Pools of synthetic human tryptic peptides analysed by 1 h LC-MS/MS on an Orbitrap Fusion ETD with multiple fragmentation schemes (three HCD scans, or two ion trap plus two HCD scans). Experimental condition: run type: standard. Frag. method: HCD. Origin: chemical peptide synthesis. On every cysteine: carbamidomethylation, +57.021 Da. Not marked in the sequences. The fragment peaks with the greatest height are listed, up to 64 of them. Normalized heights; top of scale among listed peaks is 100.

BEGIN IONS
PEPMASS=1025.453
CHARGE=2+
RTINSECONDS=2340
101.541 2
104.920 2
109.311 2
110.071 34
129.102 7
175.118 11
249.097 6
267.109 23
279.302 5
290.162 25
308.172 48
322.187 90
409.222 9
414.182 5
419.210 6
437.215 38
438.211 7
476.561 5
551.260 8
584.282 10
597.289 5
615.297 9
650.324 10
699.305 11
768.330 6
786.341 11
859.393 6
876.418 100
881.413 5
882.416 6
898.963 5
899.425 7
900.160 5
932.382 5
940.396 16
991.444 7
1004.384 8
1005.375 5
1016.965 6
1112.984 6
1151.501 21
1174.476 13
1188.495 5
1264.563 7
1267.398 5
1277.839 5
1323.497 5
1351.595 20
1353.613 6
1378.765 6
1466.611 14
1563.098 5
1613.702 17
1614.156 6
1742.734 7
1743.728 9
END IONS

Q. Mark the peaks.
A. 175.118 y_1, 322.187 y_2, 551.260 y_4, 650.324 y_5, 876.418 y_7, 991.444 y_8, 1264.563 y_10, 1351.595 y_11, 1466.611 y_12, 1742.734 y_14, 940.396 y_15++, 308.172 b_3, 437.215 b_4, 584.282 b_5, 699.305 b_6, 786.341 b_7, 899.425 b_8, 1174.476 b_10, 1613.702 b_14, 859.393 y_7-NH3, 290.162 b_3-H2O, 419.210 b_4-H2O, 768.330 b_7-H2O, 881.413 b_8-H2O, 409.222 a_4, 249.097 int(HE-H2O), 267.109 int(HE), 110.071 imm H, 882.416 b_8-H2O isotope, 1743.728 y_14 isotope

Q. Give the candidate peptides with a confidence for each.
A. GLHEFDSLCDPEVNDFR, probability 0.99